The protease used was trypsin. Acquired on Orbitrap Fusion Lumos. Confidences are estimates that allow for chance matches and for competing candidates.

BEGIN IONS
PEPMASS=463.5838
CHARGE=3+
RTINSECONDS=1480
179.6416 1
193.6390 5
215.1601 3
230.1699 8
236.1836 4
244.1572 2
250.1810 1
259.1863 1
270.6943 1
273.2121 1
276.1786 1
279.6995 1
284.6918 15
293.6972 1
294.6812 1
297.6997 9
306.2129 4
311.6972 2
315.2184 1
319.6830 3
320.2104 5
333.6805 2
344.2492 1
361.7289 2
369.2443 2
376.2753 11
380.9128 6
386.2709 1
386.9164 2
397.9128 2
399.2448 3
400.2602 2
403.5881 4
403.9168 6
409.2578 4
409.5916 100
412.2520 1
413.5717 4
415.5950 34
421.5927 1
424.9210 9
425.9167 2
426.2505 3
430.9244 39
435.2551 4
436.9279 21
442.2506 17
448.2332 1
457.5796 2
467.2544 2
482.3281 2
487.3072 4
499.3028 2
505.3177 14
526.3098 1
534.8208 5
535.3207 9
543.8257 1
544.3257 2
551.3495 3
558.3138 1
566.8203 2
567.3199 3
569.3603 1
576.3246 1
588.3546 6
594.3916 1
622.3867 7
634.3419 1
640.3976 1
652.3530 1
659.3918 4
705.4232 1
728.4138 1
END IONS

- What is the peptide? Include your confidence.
  (+229.16)-RLS(+79.97)AM(+15.99)EK(+229.16)
ID confidence: 99%
Other contenders: none close

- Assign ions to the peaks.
  430.9244 precursor-H3PO4³⁺; 442.2506 precursor-CH4SO³⁺; 284.6918 b3-H3PO4²⁺; 505.3177 y2; 376.2753 y1; 230.1699 cleaved tag; 588.3546 y3-CH4SO; 193.6390 b1²⁺; 320.2104 b4-H3PO4²⁺; 659.3918 y4-CH4SO; 487.3072 y2-H2O; 333.6805 b3²⁺; 457.5796 precursor-H2O³⁺; 244.1572 y2-H2O²⁺; 482.3281 b2-NH3; 652.3530 y3; 250.1810 b2²⁺; 386.2709 b1; 634.3419 y3-H2O